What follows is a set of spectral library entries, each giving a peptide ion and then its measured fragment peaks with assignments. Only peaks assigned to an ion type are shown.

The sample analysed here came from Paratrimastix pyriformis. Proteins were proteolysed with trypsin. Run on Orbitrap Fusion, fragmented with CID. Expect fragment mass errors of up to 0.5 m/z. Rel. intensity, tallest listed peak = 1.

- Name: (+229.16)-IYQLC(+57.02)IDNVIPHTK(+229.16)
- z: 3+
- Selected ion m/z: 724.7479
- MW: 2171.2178
m/z|height|Ion
343.24|0.06|b1
356.27|0.25|y4++
376.32|0.08|y1
377.24|0.02|y1 M+1
412.72|0.04|y5++
459.27|0.07|y2-H2O
477.33|0.19|y2
506.26|0.06|b2
507.26|0.02|b2 M+1
510.98|0.12|b6++ or y7-NH3++
519.55|0.13|y7++
614.29|0.10|y3
615.27|0.02|y3 M+1
674.76|0.56|b9++
693.39|0.08|y4-H2O
711.40|1.00|y4
712.50|0.44|y4 M+1
747.45|0.10|b4
748.52|0.04|b4 M+1
824.52|0.11|y5
907.43|0.09|b5
1020.53|0.04|b6
1021.49|0.03|b6 M+1
1135.62|0.09|b7
1249.61|0.06|b8
1348.77|0.07|b9
1461.79|0.16|b10
Posterior probability: 0.99